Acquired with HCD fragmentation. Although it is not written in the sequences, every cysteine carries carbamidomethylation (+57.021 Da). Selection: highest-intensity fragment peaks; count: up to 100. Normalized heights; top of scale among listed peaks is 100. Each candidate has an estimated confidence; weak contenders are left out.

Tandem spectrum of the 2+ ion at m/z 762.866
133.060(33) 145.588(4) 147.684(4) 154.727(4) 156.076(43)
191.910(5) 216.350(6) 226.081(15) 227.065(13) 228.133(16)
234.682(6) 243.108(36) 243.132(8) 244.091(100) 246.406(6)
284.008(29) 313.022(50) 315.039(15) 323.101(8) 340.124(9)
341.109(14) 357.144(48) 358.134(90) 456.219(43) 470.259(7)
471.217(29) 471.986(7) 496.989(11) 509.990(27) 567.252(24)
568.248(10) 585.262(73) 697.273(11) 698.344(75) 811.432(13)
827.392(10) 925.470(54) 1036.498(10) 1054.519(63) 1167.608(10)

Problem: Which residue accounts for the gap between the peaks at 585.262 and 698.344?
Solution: gap=113.082; residue=leucine or isoleucine (L/I); residue mass=113.084

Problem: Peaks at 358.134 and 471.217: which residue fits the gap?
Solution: For a gap of 113.083, the match is leucine or isoleucine (L/I), with residue mass 113.084.

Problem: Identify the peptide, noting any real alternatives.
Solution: DQNLENLIEVNSH
Estimated probability: 0.99

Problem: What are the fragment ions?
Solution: y1 (156.076), y2 (243.108), y4 (456.219), y5 (585.262), y6 (698.344), y7 (811.432), y8 (925.470), y9 (1054.519), y10 (1167.608), b2 (244.091), b3 (358.134), b4 (471.217), b7 (827.392), y5-H2O (567.252), y9-H2O (1036.498), b2-H2O (226.081), b2-NH3 (227.065), b3-H2O (340.124), b3-NH3 (341.109), b6-NH3 (697.273), int NL (228.133), int LE (243.132), int LENL (470.259)

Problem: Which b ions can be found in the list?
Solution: b2, b3, b4 and b7.

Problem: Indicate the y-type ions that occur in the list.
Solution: y1, y2, y4, y5, y6, y7, y8, y9 and y10.

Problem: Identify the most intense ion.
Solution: The identity of the m/z 244.091 peak is b2: the first 2 residues (DQ), charge 1+.

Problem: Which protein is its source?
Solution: Sciellin (SCEL, O95171), residues 544 to 556.